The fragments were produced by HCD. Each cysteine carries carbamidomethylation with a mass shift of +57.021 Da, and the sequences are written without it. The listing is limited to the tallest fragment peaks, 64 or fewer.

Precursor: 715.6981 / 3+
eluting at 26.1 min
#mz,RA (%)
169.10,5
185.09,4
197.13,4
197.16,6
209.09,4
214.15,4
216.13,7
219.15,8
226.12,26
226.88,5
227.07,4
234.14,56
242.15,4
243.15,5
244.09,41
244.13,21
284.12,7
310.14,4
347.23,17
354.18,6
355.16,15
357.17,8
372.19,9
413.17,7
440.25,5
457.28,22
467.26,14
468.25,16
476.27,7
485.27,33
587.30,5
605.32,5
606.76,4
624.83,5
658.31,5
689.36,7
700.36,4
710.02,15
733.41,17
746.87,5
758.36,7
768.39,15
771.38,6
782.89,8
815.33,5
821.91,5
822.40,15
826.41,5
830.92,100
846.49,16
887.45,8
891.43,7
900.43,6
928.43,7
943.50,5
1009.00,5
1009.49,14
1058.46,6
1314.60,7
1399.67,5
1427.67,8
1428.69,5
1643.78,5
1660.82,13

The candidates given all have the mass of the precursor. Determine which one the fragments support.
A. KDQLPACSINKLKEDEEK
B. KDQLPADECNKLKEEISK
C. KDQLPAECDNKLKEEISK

B
Matching b and y ions: 9 for A, 17 for B and 14 for C.

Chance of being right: 99%
Marked peaks:
- int(PA), 169.10
- int(QL-CO), 214.15
- a2, 216.13
- b2-H2O, 226.12
- y2, 234.14
- int(QL), 242.15
- int(NK), 243.15
- int(DQ), 244.09
- b2, 244.13
- int(PAD), 284.12
- y3, 347.23
- b3-H2O, 354.18
- b3-NH3, 355.16
- int(DQL), 357.17
- b3, 372.19
- int(PADE), 413.17
- a4, 457.28
- b4-H2O, 467.26
- b4-NH3, 468.25
- y4, 476.27
- b4, 485.27
- y5-H2O, 587.30
- y5, 605.32
- y10++, 624.83
- y11++, 689.36
- p-NH3+++, 710.02
- y6, 733.41
- y12++, 746.87
- b7, 768.39
- y14-H2O++, 821.91
- y14-NH3++, 822.40
- b14-H2O++, 826.41
- y14++, 830.92
- y7, 846.49
- y15++, 887.45
- b15-NH3++, 891.43
- y17++, 1009.00
- y14-NH3, 1643.78
- y14, 1660.82